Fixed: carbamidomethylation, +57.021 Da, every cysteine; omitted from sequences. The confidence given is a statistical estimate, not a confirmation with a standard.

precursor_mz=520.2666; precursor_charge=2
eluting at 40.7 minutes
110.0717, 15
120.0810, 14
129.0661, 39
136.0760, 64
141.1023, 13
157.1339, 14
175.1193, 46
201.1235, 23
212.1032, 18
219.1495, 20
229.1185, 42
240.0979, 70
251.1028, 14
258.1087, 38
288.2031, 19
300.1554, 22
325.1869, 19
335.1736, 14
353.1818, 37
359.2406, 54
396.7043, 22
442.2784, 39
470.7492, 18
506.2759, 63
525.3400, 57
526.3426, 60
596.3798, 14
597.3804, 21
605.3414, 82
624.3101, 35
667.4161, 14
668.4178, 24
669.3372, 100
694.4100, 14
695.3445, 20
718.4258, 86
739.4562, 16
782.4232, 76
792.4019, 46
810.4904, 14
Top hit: EQLYM(+15.99)AIR
Chance of being right: 99%
Chemical formula: C45H74N12O14S | Theoretical neutral mass: 1038.5168 Da | Precursor mass error: +1.8 ppm | Share of listed intensity explained: 56% | Bond coverage: 6 of 7 | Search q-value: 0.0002 | Observed mass: 1038.519 Da
Fragment ions:
175.1193: y1 +R
288.2031: y2 +I
359.2406: y3 +A
506.2759: y4 +M(+15.99)
669.3372: y5 +Y
335.1736: y5(2+)
782.4232: y6 +L
258.1087: b2 +EQ
442.2784: y4-CH4SO
605.3414: y5-CH4SO
718.4258: y6-CH4SO
240.0979: b2-H2O
353.1818: b3-H2O
136.0760: imm. Y

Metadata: organism=Moorella thermoacetica ATCC 39073. Sample conditions: strain: ATCC 39073. Proteins were subjected to digestion with trypsin. Fragmentation: HCD; instrument: Orbitrap Fusion Lumos.